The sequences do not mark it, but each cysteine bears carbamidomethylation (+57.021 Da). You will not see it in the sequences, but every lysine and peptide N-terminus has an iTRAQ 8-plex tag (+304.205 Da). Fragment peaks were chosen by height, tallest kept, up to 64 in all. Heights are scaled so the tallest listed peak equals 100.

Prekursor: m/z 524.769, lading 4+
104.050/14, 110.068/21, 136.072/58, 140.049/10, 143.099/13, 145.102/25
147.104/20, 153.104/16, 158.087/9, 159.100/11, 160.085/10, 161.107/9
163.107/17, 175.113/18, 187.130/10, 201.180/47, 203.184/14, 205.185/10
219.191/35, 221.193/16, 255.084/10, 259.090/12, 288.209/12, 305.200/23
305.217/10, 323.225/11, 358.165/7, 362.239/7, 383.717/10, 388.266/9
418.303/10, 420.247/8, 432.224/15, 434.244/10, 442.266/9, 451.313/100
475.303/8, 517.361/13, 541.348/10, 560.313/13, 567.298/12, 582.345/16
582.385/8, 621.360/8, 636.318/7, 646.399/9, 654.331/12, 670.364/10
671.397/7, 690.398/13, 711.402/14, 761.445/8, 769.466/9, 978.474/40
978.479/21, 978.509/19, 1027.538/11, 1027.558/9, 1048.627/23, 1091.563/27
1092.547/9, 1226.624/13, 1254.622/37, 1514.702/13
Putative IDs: {"TREGN(deam)DLYMEMK": 0.95}
Modifications: deamidation on N5; Calculated mass: 2095.0539 Da; Cleavages seen: 7 of 11; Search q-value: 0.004; Observed mass: 2095.047 Da; Order taken from the database: T1-N5
Fragment assignments:
104.050/14 [M immonium], 110.068/21 [none], 136.072/58 [none], 140.049/10 [none], 143.099/13 [none], 145.102/25 [none]
147.104/20 [none], 153.104/16 [none], 158.087/9 [none], 159.100/11 [none], 160.085/10 [none], 161.107/9 [none]
163.107/17 [none], 175.113/18 [none], 187.130/10 [none], 201.180/47 [none], 203.184/14 [none], 205.185/10 [none]
219.191/35 [none], 221.193/16 [none], 255.084/10 [none], 259.090/12 [none], 288.209/12 [none], 305.200/23 [none]
305.217/10 [none], 323.225/11 [none], 358.165/7 [none], 362.239/7 [none], 383.717/10 [none], 388.266/9 [none]
418.303/10 [none], 420.247/8 [none], 432.224/15 [b5++], 434.244/10 [none], 442.266/9 [none], 451.313/100 [y1]
475.303/8 [none], 517.361/13 [none], 541.348/10 [none], 560.313/13 [none], 567.298/12 [none], 582.345/16 [none]
582.385/8 [none], 621.360/8 [none], 636.318/7 [none], 646.399/9 [none], 654.331/12 [none], 670.364/10 [none]
671.397/7 [none], 690.398/13 [none], 711.402/14 [y3], 761.445/8 [none], 769.466/9 [none], 978.474/40 [none]
978.479/21 [b6], 978.509/19 [none], 1027.538/11 [none], 1027.558/9 [none], 1048.627/23 [none], 1091.563/27 [b7]
1092.547/9 [none], 1226.624/13 [a8], 1254.622/37 [b8], 1514.702/13 [b10]

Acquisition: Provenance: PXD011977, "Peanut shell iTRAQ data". Sample source (organism): Arachis hypogaea. Sample conditions: run type: fraction series; material: shell; extract: high-pH reversed-phase peptide fraction; itraq channels: mixed treatment conditions. Enzymatic digestion was performed using trypsin. Note that the instrument was TripleTOF 5600.